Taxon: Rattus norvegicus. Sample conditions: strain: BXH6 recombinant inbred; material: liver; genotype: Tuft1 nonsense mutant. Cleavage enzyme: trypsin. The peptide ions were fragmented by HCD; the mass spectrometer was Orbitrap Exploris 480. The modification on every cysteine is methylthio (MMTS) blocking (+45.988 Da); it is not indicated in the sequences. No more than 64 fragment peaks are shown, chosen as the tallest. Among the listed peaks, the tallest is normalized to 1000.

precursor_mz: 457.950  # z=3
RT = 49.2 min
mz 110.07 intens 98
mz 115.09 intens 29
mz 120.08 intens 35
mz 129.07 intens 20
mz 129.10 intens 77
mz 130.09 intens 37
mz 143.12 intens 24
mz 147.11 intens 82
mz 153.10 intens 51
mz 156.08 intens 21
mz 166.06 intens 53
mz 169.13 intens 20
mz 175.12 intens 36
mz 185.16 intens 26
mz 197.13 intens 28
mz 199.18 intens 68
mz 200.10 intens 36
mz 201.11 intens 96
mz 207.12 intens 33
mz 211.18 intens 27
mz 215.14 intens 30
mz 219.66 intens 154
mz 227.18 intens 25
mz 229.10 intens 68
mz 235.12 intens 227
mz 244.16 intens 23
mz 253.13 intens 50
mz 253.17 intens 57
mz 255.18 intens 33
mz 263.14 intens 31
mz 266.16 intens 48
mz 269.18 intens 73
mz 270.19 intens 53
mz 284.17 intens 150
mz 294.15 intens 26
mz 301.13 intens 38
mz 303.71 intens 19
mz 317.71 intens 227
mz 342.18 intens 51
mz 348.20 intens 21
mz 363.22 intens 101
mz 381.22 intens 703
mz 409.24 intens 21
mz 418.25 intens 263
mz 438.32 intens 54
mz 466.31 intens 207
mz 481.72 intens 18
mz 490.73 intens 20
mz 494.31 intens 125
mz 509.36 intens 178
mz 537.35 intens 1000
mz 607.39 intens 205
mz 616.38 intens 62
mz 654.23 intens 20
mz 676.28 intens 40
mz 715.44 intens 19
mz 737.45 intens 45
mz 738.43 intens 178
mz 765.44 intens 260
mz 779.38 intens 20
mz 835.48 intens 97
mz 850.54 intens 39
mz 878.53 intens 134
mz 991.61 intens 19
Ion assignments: 110.07 [imm(H)], 129.10 [y1-H2O+], 130.09 [y1-NH3+], 147.11 [y1+], 169.13 [internal-PV-CO], 175.12 [b3-H2O++], 197.13 [internal-PV], 199.18 [internal-LI-CO], 201.11 [internal-PM-CO], 207.12 [internal-PH-CO], 227.18 [internal-LI], 229.10 [internal-PM], 235.12 [internal-PH], 253.17 [b2-NH3+], 266.16 [y2-H2O+], 269.18 [b5++], 270.19 [b2+], 284.17 [y2+], 317.71 [b6++], 342.18 [internal-PML], 348.20 [internal-IPH], 363.22 [y3-H2O+], 381.22 [y3+], 418.25 [y7++], 438.32 [a4+], 466.31 [b4+], 494.31 [y4+], 509.36 [a5+], 537.35 [b5+], 607.39 [y5+], 737.45 [a7+], 738.43 [y6+], 765.44 [b7+], 835.48 [y7+], 850.54 [a8+], 878.53 [b8+], 991.61 [b9+]
Best hit: IRPVAPMLIPHK
Match probability: 99%
Calculated mass: 1370.8220 Da
Bond coverage: 9 of 11
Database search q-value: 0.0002
Order taken from the database: I1-R2, P3-V4